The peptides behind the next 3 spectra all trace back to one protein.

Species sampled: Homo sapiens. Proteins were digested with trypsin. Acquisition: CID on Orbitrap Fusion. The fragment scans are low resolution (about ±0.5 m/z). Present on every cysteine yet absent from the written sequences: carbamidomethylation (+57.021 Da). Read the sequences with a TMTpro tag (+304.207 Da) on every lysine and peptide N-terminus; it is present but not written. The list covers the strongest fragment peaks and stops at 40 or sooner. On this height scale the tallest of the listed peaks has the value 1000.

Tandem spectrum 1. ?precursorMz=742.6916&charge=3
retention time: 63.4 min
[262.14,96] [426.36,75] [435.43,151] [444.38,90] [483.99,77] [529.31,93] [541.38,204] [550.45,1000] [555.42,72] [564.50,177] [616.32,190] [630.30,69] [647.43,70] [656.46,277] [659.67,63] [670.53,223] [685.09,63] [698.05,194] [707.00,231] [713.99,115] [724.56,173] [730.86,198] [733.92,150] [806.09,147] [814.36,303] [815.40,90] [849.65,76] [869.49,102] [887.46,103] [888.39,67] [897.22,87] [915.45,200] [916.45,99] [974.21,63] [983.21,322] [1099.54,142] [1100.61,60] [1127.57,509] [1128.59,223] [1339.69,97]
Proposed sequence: SHSPSSPDPDTPSPVGDSR
Estimated probability: 99%
Next best: -
Fragment matches: 262.14 (y2); 444.38 (b6 2+); 529.31 (b2); 550.45 (b8 2+); 555.42 (y11-H2O 2+); 564.50 (y11 2+); 616.32 (b3); 630.30 (y6); 647.43 (b10-H2O 2+); 656.46 (b10 2+); 670.53 (y13 2+); 698.05 (b11-H2O 2+); 707.00 (b11 2+); 713.99 (y14 2+); 806.09 (y16 2+); 814.36 (y8); 815.40 (y8 13C); 849.65 (y17 2+); 869.49 (b6-H2O); 887.46 (b6); 888.39 (b6 13C); 897.22 (b15 2+); 915.45 (y9); 916.45 (y9 13C); 974.21 (b17-H2O 2+); 983.21 (b17 2+); 1099.54 (b8); 1100.61 (b8 13C); 1127.57 (y11); 1128.59 (y11 13C); 1339.69 (y13)

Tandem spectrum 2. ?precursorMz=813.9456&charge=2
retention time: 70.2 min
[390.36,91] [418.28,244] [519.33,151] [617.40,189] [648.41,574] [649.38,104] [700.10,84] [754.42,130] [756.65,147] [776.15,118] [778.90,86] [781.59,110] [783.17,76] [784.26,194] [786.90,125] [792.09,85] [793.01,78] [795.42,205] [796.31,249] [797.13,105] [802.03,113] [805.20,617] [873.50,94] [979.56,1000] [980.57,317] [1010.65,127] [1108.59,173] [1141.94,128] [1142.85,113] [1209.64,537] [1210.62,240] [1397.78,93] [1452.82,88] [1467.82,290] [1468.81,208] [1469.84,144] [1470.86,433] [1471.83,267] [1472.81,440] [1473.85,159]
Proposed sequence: LTEPQHGLGSQR
Estimated probability: 99%
Next best: -
Fragment matches: 390.36 (a1); 418.28 (b1); 519.33 (b2); 617.40 (y6); 648.41 (b3); 649.38 (b3 13C); 754.42 (y7); 805.20 (precursor-H2O 2+); 873.50 (b5); 979.56 (y9); 980.57 (y9 13C); 1010.65 (b6); 1108.59 (y10); 1209.64 (y11); 1210.62 (y11 13C); 1452.82 (b11)

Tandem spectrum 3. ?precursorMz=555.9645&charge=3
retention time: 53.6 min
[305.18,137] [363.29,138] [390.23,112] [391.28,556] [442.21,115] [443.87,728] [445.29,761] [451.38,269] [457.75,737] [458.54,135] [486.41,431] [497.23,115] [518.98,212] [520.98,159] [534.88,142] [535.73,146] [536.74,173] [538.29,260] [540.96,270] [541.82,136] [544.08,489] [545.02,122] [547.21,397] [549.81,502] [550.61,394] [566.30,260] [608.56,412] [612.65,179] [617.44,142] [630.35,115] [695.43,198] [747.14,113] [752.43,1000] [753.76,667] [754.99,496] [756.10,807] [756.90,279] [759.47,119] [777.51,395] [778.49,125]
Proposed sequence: HSTFHGEDK
Estimated probability: 99%
Next best: -
Fragment matches: 442.21 (b1); 445.29 (y5 2+); 451.38 (y1); 457.75 (b5 2+); 486.41 (b6 2+); 518.98 (y6 2+); 566.30 (y2); 608.56 (b8 2+); 630.35 (b3); 695.43 (y3); 752.43 (y4); 759.47 (b4-H2O); 777.51 (b4); 778.49 (b4 13C)

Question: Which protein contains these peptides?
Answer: Stromal interaction molecule 1 (STIM1, Q13586).

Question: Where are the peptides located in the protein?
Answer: HSTFHGEDK (105-113), LTEPQHGLGSQR (503-514), SHSPSSPDPDTPSPVGDSR (616-634).

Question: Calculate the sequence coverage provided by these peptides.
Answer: 6% coverage, from 40 of 685 residues.